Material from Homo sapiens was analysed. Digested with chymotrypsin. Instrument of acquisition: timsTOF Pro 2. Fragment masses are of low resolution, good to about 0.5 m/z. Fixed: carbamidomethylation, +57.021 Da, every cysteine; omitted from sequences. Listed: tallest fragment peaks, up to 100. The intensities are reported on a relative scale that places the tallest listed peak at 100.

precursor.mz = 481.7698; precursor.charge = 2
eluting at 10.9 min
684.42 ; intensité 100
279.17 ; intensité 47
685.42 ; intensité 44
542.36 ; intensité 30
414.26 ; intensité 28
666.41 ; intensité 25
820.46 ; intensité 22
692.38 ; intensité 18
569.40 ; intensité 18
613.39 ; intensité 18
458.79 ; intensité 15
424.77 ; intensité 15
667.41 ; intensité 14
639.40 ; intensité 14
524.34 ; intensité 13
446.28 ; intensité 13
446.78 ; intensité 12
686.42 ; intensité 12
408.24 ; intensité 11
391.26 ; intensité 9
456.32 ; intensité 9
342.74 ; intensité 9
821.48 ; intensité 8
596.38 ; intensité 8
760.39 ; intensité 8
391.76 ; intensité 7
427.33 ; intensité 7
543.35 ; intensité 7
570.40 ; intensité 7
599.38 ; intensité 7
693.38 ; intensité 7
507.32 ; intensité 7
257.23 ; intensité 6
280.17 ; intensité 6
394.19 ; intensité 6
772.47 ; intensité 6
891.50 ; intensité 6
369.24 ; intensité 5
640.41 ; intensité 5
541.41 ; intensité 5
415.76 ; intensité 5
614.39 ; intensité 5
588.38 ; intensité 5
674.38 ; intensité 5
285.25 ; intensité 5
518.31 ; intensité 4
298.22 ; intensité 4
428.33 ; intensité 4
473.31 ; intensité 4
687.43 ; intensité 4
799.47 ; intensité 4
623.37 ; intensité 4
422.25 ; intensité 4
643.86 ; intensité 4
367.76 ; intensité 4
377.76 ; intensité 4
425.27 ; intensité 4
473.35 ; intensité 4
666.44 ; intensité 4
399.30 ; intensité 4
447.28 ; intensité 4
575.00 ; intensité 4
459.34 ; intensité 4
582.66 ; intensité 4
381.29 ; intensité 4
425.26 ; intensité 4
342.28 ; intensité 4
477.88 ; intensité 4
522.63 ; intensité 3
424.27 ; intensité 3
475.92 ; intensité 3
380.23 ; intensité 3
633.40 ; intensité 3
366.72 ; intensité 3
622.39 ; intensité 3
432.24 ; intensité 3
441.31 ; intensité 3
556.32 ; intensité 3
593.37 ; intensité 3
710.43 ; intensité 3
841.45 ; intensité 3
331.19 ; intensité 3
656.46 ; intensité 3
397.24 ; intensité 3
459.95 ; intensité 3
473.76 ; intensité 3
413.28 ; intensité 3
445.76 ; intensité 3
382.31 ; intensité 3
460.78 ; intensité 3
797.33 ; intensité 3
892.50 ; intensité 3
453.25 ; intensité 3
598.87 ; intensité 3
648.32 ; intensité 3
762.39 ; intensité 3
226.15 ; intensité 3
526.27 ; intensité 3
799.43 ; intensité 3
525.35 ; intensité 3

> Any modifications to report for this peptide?
Nope.

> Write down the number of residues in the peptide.
9 amino acid residues.

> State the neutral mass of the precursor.
961.525 Da, found by subtracting 1.00728 from the m/z and multiplying the difference by 2.

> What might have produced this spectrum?
1. AAKKGLDPY, 0.99

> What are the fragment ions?
y2 279.17 | b7(2+) 342.74 | b4-18 381.29 | b8(2+) 391.26 | y3 394.19 | b4 399.30 | y8(2+) 446.28 | b5 456.32 | y4 507.32 | b6 569.40 | b6 isotope 570.40 | b7-18 666.41 | y6-18 674.38 | b7 684.42 | b7 isotope 685.42 | y6 692.38 | y6 isotope 693.38 | y7 820.46 | y7 isotope 821.48 | y8 891.50 | y8 isotope 892.50